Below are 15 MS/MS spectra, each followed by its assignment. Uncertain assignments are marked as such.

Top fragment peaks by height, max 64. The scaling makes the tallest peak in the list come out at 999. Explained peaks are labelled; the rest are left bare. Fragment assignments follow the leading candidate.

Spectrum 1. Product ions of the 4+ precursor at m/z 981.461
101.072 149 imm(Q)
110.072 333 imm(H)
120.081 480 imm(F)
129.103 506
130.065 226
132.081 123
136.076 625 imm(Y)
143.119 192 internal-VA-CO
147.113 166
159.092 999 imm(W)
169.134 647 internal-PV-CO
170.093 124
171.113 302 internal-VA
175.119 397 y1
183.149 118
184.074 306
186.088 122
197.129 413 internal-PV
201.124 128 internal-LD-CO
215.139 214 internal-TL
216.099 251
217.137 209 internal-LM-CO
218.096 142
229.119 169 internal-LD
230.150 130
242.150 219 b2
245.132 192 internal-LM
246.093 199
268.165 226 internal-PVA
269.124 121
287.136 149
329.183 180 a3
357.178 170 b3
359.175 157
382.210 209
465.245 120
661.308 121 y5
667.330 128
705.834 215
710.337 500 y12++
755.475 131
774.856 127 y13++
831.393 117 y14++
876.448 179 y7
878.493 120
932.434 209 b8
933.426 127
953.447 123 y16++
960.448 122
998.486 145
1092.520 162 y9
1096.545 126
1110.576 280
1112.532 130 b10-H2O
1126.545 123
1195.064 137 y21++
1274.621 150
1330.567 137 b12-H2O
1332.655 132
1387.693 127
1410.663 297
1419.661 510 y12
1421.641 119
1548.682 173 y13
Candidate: LQDYGFHAPTMSWPVAN[Deamidated]TLMIEPTESESKEELDR (weak) or LQDYGFHAPTMSWPVANTLMIEPTESESKEELDR selected as M+1 (very weak)
The extra dalton could be deamidation or an isotope peak.
Species: Neurospora crassa

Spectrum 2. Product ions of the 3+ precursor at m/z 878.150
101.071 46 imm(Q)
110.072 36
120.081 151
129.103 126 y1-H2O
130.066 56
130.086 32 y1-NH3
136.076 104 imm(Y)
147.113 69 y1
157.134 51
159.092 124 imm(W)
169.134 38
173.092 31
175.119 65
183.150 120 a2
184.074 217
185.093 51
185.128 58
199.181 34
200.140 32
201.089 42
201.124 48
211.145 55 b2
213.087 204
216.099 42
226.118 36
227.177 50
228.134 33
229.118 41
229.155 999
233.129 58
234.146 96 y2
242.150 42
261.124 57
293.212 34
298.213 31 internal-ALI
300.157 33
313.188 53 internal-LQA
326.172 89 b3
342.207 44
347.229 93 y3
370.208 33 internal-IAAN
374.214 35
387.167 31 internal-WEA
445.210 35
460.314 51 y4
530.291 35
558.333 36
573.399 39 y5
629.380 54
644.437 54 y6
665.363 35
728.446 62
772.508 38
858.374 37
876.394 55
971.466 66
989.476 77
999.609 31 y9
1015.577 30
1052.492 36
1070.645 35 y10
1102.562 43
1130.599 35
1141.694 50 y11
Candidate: LPDPYYNKWEAIAANLQALILSK selected as M+1 (strong)
Species: Neurospora crassa

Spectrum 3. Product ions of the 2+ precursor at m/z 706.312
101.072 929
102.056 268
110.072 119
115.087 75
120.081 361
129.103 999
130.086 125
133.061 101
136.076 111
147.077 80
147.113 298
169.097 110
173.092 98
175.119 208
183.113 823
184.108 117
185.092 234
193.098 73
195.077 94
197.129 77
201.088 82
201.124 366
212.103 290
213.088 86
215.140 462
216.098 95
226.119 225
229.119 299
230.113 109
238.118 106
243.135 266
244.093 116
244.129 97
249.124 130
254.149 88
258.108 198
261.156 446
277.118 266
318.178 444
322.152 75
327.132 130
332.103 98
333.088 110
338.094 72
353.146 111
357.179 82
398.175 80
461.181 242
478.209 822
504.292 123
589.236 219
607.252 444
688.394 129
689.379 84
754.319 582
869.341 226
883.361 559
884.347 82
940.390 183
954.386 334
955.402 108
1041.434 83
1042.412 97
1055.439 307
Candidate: no reliable match

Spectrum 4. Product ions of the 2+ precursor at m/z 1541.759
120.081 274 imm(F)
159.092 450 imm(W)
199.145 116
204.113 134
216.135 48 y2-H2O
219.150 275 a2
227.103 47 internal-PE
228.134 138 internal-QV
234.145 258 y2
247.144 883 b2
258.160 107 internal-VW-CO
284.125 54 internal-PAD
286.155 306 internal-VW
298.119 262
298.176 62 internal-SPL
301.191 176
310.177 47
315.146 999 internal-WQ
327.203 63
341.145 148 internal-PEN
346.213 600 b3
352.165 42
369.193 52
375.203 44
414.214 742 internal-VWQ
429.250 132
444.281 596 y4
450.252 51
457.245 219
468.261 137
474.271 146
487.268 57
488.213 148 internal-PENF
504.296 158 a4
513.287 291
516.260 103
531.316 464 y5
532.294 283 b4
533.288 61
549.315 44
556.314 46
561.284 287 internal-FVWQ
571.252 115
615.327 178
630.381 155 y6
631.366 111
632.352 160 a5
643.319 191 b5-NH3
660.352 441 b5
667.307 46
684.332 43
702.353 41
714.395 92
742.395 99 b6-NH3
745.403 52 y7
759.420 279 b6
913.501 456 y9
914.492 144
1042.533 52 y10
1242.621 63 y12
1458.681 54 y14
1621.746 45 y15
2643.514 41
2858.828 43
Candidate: VFVWQVPENFTLYTDAEEPADVSPLSK selected as M+1 (strong) or VFVWQVPEN[Deamidated]FTLYTDAEEPADVSPLSK (very weak)
The extra dalton could be deamidation or an isotope peak.
Species: Neurospora crassa

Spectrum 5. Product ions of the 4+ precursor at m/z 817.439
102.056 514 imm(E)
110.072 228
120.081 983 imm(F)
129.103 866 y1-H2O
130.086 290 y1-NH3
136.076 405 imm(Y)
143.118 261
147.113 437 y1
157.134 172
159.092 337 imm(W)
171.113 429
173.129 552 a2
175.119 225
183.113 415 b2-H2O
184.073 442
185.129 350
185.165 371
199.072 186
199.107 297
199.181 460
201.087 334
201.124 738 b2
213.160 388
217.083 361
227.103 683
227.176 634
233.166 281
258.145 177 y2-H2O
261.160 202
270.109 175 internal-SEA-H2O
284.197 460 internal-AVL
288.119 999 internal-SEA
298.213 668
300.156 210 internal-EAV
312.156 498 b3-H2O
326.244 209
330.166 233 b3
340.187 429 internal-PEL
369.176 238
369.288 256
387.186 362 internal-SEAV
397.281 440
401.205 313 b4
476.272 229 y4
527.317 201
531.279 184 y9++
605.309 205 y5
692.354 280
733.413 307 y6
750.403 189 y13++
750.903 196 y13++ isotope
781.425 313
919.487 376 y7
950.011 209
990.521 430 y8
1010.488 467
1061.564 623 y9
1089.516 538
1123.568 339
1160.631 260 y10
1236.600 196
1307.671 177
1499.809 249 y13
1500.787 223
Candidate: LSEAVLFSQTYKPSLTPELVAAWKESLEK selected as M+2 (moderate) or LSEAVLFSQ[Deamidated]TYKPSLTPELVAAWKESLEK selected as M+1 (very weak)
The extra dalton could be deamidation or an isotope peak.
Species: Neurospora crassa

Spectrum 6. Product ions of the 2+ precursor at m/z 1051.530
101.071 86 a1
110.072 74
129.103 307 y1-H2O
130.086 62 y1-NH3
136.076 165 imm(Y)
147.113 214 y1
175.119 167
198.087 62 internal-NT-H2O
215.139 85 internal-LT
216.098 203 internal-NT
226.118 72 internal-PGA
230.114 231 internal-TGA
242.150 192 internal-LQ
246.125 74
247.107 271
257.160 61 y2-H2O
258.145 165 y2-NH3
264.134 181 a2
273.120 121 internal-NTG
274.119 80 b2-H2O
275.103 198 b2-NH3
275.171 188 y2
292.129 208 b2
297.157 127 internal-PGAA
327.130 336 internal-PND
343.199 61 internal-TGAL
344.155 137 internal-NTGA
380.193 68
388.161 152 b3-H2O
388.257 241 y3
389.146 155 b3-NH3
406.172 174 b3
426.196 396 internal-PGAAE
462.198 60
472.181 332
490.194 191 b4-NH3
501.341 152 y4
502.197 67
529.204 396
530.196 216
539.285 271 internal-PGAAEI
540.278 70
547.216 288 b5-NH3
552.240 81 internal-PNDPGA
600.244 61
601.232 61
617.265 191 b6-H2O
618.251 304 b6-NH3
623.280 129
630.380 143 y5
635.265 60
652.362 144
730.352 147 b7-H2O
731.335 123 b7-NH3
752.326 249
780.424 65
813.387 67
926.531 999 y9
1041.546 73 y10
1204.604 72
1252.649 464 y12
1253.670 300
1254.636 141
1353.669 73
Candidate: QYNTGALTPNDPGAAEILQK selected as M+1 (very strong)
Species: Neurospora crassa

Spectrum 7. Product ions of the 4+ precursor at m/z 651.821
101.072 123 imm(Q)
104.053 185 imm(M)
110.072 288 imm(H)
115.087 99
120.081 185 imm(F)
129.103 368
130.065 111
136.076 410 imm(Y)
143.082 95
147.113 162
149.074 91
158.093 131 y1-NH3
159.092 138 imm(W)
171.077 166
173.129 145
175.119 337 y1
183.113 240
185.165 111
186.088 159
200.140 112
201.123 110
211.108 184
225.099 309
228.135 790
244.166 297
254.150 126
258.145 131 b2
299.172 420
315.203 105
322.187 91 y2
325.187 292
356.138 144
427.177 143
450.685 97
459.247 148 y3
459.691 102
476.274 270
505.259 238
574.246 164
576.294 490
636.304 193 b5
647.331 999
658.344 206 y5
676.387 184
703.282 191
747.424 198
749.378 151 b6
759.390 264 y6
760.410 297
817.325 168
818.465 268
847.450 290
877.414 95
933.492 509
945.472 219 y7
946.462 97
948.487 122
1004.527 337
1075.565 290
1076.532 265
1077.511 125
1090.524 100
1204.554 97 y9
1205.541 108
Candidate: KENTYIATGVGQHQMWTAQHFR selected as M+1 (strong)
Species: Neurospora crassa

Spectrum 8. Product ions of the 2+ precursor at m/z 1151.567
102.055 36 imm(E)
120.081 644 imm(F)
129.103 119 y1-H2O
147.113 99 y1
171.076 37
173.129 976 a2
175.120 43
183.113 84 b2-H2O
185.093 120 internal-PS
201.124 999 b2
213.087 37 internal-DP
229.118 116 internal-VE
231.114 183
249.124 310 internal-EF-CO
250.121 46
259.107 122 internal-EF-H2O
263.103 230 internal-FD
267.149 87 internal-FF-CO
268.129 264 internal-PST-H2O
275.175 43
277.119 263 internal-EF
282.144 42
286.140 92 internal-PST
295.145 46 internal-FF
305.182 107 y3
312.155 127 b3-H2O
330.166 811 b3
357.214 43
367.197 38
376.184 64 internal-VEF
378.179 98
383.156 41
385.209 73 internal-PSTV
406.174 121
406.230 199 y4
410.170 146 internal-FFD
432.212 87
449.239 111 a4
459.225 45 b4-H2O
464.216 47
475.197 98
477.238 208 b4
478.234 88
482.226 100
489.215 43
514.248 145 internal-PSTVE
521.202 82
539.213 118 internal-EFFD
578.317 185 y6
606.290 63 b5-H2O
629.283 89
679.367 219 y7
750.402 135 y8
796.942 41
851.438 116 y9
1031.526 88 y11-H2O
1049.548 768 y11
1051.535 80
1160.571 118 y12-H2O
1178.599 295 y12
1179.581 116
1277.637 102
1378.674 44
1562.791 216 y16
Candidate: TVEFFDPSTVEPTTATTATGTK selected as M+1 (very strong)
Species: Neurospora crassa

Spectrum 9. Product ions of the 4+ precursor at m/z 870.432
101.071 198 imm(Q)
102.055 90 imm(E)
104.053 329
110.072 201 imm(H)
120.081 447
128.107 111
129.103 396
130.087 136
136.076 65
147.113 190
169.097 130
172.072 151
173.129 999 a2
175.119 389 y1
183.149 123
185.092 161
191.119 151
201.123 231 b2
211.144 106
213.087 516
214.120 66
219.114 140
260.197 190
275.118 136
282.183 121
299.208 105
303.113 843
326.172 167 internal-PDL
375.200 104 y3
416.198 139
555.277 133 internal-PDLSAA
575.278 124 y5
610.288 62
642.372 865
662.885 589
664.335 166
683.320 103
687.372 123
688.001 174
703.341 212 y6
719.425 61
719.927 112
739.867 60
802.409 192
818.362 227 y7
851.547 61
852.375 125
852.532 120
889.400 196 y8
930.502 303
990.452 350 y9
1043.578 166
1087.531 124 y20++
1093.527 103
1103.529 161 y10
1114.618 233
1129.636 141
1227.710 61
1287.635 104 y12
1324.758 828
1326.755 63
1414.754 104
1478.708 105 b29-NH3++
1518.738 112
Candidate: TVPDLSAAIAHINTHGSHHTEAILTADQAEAER selected as M+2 (weak) or TVPDLSAAIAHIN[Deamidated]THGSHHTEAILTADQAEAER selected as M+1 (very weak)
The extra dalton could be deamidation or an isotope peak.
Species: Neurospora crassa

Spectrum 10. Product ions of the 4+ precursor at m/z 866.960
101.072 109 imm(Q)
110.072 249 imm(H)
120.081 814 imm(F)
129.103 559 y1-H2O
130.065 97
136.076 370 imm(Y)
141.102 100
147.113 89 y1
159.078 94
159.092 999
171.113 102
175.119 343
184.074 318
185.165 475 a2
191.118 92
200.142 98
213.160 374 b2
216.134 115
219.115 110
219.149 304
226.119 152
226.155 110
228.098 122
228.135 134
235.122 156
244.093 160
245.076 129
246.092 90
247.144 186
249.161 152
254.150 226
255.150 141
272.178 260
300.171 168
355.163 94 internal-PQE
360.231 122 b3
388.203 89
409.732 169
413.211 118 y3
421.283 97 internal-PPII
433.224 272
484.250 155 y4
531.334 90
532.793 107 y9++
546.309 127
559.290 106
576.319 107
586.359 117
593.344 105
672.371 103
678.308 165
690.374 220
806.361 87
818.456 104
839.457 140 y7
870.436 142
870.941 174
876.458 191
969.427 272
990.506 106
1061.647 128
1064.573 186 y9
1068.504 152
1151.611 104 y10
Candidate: VIFASC[Carbamidomethyl]APPIIYPHIYGIDLASPQELIAHEK selected as M+2 (strong)
Species: Neurospora crassa

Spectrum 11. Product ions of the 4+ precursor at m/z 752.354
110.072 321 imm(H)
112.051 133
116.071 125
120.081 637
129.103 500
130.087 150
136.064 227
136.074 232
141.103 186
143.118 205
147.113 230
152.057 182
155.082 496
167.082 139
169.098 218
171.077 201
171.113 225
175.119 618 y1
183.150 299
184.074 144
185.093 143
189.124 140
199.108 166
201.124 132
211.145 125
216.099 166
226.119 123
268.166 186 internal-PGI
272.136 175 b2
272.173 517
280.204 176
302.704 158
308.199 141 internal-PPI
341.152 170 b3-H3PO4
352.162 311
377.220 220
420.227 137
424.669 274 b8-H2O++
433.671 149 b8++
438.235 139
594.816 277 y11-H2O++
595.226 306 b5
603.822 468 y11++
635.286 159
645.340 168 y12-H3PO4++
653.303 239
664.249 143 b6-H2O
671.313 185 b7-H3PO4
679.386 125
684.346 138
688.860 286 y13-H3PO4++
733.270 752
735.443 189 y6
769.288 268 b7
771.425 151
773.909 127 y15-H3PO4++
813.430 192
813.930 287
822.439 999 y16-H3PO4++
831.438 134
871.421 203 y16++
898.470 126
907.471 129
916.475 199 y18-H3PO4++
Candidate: RDS[Phospho]GVSSPPISTPGIST[Phospho]PGTESPHGLRR selected as M+1 (weak) or RDS[Phospho]GVSSPPISTPGISTPGTES[Phospho]PHGLRR selected as M+1 (very weak)
The peaks do not settle the modification site.

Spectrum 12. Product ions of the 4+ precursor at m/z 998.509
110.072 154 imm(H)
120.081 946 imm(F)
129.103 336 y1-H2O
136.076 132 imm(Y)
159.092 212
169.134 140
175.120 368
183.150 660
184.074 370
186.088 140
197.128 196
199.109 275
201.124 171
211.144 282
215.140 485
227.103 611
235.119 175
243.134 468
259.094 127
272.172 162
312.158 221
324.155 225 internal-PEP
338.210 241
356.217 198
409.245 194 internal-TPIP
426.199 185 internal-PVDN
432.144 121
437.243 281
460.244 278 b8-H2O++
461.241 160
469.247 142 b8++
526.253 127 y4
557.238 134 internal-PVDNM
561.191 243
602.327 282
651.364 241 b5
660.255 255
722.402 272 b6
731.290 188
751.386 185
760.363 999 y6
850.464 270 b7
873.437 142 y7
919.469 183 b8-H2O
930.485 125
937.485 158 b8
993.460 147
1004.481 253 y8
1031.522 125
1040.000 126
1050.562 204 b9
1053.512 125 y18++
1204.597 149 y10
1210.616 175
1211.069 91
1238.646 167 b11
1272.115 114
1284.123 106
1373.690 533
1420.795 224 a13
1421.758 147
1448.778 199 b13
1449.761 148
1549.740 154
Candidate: RISFFAQSLSTPIPEPLPVDNMPTFTVMIPHYSEK selected as M+1 (weak) or RISFFAQSLSTPIPEPLPVDN[Deamidated]MPTFTVMIPHYSEK (very weak)
The extra dalton could be deamidation or an isotope peak.
Species: Neurospora crassa

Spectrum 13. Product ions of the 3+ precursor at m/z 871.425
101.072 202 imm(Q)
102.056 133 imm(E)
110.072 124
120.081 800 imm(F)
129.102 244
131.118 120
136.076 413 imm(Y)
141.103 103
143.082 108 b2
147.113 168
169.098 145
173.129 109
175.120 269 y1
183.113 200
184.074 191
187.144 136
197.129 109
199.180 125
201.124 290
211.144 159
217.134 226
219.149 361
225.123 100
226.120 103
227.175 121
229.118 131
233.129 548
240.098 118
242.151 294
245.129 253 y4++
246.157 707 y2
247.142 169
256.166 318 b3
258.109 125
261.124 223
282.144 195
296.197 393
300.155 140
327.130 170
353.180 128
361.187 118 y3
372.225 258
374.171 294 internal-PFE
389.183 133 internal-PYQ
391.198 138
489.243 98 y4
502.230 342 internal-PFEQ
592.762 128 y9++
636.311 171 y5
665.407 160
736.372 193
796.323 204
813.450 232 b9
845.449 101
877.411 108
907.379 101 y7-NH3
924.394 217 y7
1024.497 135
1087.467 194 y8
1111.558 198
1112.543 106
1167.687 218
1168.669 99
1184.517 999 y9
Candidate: AALATTGNLPFEQLPYQC[Carbamidomethyl]FQDAR selected as M+1 (strong)
Species: Neurospora crassa

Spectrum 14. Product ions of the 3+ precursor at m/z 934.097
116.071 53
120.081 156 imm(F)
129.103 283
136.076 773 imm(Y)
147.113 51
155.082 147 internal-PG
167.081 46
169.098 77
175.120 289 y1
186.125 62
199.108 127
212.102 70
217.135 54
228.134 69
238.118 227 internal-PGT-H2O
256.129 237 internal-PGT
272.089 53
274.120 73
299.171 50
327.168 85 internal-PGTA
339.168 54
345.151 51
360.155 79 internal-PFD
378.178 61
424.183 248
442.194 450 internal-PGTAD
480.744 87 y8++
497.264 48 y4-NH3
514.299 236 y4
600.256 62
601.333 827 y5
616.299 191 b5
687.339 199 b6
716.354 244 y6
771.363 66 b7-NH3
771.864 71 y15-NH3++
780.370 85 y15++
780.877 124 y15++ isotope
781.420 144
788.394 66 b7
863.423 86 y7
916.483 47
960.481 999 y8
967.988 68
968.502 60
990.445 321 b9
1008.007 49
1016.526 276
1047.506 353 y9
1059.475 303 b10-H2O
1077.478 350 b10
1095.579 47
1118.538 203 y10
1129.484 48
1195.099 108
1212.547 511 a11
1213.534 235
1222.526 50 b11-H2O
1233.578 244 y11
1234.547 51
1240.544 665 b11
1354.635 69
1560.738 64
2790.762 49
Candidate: RTQTEATSDSYPGTADASPFDSPLER selected as M+1 (very strong)
Species: Neurospora crassa

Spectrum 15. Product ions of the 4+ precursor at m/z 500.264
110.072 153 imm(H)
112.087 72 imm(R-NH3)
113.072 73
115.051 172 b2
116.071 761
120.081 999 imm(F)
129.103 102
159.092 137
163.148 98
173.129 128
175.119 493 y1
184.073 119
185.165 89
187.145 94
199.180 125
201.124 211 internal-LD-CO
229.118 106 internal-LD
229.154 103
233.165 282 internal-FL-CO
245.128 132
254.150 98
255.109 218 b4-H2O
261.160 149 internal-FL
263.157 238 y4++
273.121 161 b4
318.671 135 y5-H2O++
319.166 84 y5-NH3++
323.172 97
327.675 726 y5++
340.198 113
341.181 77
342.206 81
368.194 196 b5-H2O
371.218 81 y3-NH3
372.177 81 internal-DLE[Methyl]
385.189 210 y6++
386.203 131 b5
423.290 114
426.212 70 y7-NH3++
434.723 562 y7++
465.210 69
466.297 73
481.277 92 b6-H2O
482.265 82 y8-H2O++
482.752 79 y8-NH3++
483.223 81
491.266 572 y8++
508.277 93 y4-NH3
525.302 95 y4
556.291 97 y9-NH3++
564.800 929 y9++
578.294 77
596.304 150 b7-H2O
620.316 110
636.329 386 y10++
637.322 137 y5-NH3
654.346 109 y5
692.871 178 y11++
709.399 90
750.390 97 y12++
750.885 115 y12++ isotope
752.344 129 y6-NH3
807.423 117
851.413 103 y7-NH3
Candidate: GGGTLLDLE[Methyl]FLVDEHGRR (strong)
Species: Neurospora crassa

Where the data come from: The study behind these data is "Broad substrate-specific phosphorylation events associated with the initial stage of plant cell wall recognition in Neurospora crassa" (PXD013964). Sample source (organism): Neurospora crassa. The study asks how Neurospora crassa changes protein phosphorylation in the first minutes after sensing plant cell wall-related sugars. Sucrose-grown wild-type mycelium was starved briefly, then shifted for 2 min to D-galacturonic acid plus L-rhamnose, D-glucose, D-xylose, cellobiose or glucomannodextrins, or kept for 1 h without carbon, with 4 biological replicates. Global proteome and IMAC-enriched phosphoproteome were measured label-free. Cleavage enzyme: trypsin. Instrument for these spectra: Q Exactive.